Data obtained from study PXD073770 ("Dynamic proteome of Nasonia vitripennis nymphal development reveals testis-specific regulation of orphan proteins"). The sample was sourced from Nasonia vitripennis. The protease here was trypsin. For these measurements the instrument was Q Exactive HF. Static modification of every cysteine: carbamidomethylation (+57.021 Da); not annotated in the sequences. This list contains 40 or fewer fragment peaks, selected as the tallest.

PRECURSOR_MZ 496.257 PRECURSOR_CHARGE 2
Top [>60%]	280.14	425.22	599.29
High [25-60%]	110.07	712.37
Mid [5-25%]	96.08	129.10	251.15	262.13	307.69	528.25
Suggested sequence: AAHLAEHSR
How sure: very strong, 99%
Mods: none | Explained intensity: 93% | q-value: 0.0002 | Protein match: Cuticle protein 6 (103316959, A0A7M7HD28) | Species: Nasonia vitripennis | Residues the ladder does not order: E6-R9
Assignments: imm H (110.07); HL internal (251.15); b3-H2O (262.13); b3 (280.14); y7++ (425.22); y4 (528.25); y5 (599.29); y6 (712.37)